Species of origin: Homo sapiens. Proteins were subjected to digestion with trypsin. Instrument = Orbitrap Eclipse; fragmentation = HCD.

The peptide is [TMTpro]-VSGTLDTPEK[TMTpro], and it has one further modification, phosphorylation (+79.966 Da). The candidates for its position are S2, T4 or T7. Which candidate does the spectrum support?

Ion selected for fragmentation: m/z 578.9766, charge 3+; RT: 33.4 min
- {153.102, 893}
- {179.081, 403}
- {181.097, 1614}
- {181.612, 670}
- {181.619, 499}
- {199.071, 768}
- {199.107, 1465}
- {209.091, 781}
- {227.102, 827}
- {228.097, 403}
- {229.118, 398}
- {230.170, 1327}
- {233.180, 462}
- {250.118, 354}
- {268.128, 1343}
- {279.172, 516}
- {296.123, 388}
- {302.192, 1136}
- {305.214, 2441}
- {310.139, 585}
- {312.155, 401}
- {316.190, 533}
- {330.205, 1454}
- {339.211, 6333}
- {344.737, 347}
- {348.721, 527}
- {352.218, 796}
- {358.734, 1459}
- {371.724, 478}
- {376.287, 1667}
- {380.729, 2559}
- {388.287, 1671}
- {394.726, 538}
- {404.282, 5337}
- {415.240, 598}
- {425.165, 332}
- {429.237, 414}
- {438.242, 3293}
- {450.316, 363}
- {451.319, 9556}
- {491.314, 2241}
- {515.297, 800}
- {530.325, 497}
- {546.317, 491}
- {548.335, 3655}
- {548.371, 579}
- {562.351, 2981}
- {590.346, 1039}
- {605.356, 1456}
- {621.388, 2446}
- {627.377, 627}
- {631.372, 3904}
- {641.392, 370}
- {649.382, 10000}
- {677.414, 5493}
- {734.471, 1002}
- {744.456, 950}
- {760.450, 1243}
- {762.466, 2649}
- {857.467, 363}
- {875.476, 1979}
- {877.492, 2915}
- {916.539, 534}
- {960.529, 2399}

When tested against b4 at 649.382, b5 at 762.466 and b6 at 877.492, the placement at T7 holds and the placement at T4 does not. The ions b3 at 548.335, b4 at 649.382 and b6 at 877.492 fit T7 and not S2. T7 is the site: [TMTpro]-VSGTLDT[Phospho]PEK[TMTpro].

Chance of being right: 99%
Labelled peaks: y1 +K[TMTpro] at 451.32, y3 +PE at 677.41, y3 2+ at 339.21, b1 +[TMTpro]-V at 404.28, b2 +S at 491.31, b3 +G at 548.34, b4 +T at 649.38, b5 +L at 762.47, b6 +D at 877.49, y2-H2O at 562.35, y3-H2O 2+ at 330.21, y4-H3PO4 at 760.45, y4-H3PO4 2+ at 380.73, y5-H3PO4 at 875.48, y5-H3PO4 2+ at 438.24, b3-H2O at 530.33, b4-H2O at 631.37, b5-H2O at 744.46, b7-H3PO4 at 960.53, a1 at 376.29, a4 at 621.39, a5 at 734.47, p-H3PO4 3+ at 546.32, internal-PE-CO at 199.11, internal-PE-H2O at 209.09, internal-PE at 227.10, internal-LD at 229.12, tag ion at 305.21